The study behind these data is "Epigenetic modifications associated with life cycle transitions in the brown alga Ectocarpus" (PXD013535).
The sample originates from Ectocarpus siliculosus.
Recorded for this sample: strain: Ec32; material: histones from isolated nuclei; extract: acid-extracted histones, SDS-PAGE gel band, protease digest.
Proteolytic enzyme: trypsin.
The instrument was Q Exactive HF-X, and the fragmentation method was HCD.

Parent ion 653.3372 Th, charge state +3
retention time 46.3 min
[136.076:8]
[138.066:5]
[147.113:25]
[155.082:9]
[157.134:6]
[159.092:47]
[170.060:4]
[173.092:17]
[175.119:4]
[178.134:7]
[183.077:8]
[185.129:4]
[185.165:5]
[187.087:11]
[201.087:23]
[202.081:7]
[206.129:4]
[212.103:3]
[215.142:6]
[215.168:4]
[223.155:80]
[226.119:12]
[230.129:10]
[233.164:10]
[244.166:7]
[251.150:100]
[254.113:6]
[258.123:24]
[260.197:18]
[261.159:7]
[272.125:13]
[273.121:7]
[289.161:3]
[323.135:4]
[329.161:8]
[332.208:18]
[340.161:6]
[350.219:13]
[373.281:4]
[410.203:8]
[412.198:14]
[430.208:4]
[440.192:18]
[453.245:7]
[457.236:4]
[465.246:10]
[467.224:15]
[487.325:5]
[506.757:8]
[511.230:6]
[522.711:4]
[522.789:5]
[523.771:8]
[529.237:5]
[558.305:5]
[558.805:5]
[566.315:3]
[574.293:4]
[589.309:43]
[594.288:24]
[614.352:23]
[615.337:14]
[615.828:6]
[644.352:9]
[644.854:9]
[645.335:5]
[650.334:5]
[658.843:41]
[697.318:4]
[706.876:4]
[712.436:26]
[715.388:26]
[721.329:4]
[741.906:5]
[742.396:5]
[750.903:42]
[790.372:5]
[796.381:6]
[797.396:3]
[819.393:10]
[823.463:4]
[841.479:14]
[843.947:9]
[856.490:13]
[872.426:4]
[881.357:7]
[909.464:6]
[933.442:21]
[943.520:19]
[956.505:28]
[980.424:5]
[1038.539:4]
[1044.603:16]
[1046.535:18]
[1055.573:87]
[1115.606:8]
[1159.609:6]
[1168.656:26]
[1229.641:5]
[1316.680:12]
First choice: EAAWAISNATSGGKPEQIK, secure, 99%
Mods: none; Calculated mass: 1956.9905 Da; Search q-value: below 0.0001; Protein: Importin subunit alpha (Esi_0254_0021, D8LJF5); Taxon: Ectocarpus siliculosus; Measured neutral mass: 1956.990 Da
Matched peaks:
imm W: 159.092
y15^2+: 750.903
y13^2+: 658.843
y14^2+: 715.388
y1: 147.113
y5: 614.352
b2: 201.087
y9: 943.520
b4-H2O: 440.192
y2: 260.197
a2: 173.092
b3: 272.125
y8: 856.490
y13: 1316.680
y16^2+: 843.947
internal AAW: 329.161
b2-H2O: 183.077
y11: 1115.606
internal SNA: 273.121
internal SGG: 202.081
b3-H2O: 254.113
b5-H2O: 511.230
y15-H2O^2+: 741.906
b5: 529.237
y13-NH3^2+: 650.334
y10^2+: 522.789
y11^2+ isotope: 558.805
y12: 1229.641
y11^2+: 558.305
y15-NH3^2+: 742.396
y14-NH3^2+: 706.876
Further peaks fit a co-eluting peptide: HLVDEPQNLIK, 2+, precursor 653.36. Ions: b2 251.150, b3 350.219, y3 373.281, b4 465.246, y4 487.325, b5 594.288, y6 712.436, y7 841.479, b8 933.442, y8 956.505, y9 1055.573, b10 1159.609, y10 1168.656